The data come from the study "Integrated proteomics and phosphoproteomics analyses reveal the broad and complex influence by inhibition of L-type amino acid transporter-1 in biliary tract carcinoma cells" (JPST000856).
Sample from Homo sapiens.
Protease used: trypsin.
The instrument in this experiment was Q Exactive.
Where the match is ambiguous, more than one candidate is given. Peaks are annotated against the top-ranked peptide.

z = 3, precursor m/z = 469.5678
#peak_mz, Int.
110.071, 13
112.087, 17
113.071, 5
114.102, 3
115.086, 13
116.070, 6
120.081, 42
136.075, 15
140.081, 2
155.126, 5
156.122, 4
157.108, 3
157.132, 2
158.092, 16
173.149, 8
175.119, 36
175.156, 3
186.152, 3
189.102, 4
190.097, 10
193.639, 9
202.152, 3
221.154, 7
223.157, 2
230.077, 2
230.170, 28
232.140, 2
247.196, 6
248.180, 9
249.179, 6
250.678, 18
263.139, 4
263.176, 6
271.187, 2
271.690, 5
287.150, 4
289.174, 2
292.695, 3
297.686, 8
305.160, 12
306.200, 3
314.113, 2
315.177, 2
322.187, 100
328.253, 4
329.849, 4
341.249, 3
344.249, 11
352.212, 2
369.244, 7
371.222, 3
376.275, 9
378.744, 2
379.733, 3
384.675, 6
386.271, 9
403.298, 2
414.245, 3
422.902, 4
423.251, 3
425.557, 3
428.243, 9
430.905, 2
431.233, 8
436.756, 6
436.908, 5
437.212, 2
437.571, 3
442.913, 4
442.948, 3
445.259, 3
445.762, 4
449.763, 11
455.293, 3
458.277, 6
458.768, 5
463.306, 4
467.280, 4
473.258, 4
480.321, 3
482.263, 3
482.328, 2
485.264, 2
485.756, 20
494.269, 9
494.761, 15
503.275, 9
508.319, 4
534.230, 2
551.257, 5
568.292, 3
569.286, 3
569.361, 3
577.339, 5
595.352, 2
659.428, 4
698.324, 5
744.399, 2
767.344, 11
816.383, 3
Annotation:
y1 175.12
y2 322.19
y3 437.21
y4 551.26
y5 698.32
b1 386.27
b1^2+ 193.64
b2^2+ 271.69
y1-H2O 157.11
y1-NH3 158.09
y2-NH3 305.16
y4-NH3 534.23
y6-H3PO4 767.34
b2-NH3^2+ 263.18
b3-H3PO4^2+ 306.20
b4-H3PO4^2+ 379.73
b5-H3PO4^2+ 436.76
b6-H3PO4^2+ 494.27
prec-H3PO4^3+ 436.91
immonium R-NH3 112.09
immonium F 120.08
whole tag 230.17
Shortlist:
#1 [+229.1629]-RRS[+79.9663]FNDFR - 99%
Modified residues: a TMT 6/10/11-plex tag on the N-terminus and phosphorylation on S3; Molecular formula: C55[13C]4H93N19[15N]O18P; Error: -0.2 ppm; Share of listed intensity explained: 45%; Backbone bonds with an ion: 7 of 7; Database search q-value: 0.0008; Protein match: Phosphatidylinositol 4-kinase alpha (PI4KA, P42356); Observed mass: 1405.682 Da; Residues the ladder does not order: none